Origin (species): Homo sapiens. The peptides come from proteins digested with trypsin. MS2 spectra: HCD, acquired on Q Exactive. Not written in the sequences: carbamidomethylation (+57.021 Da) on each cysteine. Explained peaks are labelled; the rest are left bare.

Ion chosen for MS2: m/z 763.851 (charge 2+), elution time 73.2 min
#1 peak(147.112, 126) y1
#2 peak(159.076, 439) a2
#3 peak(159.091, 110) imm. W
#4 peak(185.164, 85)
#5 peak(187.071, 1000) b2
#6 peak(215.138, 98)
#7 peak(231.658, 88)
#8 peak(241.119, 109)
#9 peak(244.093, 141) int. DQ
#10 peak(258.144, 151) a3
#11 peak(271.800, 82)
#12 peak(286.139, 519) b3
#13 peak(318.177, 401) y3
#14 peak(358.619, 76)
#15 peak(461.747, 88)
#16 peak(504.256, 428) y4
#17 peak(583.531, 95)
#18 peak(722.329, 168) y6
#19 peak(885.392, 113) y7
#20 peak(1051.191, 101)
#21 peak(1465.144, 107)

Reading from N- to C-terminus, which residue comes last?
K, lysine.

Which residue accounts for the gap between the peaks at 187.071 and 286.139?
Taking the difference yields 99.068, in agreement with valine (V), residue mass 99.068.

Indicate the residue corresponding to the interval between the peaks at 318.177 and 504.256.
The match is tryptophan (W): gap 186.079, residue mass 186.079.

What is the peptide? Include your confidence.
DAVLDQYSMWGNK (99%)

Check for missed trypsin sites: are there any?
Zero missed sites.

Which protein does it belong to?
Ubiquitin carboxyl-terminal hydrolase MINDY-3 (MINDY3, Q9H8M7), residues 166 to 178.

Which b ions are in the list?
b2 and b3.

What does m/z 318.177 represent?
mz=318.177; ion=y3; description=the last 3 residues (GNK), charge 1+